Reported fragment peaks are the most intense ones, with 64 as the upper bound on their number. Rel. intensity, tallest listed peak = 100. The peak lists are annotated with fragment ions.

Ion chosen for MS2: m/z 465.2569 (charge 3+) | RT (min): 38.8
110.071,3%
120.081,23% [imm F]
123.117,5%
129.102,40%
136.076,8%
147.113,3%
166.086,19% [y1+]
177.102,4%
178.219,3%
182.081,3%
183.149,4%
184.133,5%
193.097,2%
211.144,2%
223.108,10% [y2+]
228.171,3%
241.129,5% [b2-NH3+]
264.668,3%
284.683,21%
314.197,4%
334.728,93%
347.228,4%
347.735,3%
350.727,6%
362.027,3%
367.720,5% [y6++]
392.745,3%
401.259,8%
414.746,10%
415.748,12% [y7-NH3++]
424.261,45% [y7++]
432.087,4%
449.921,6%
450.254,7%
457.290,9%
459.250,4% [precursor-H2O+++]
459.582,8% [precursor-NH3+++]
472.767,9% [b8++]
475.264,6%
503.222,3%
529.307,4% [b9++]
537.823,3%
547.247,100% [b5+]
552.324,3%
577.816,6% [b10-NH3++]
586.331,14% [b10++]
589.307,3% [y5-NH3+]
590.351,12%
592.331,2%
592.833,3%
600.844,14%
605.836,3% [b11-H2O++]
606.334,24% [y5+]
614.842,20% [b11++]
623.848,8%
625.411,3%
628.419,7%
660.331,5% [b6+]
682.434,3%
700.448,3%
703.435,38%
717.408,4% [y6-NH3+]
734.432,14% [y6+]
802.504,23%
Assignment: TRSSDLKRINGF [very high]
PTMs: none; Formula: C59H100N20O19; Precursor error: +1.1 ppm; Share of listed intensity explained: 46%; Bonds covered: 7 of 11; Observed mass: 1392.749 Da; Stretches of unproven order: T1-D5

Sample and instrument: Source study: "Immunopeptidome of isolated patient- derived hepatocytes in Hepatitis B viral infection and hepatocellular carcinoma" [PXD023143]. Sample species: Homo sapiens. Recorded for this sample: extract: HLA-I bound peptides (immunoprecipitation). These are peptides measured without any protease digest. Instrument: Orbitrap Fusion Lumos, HCD.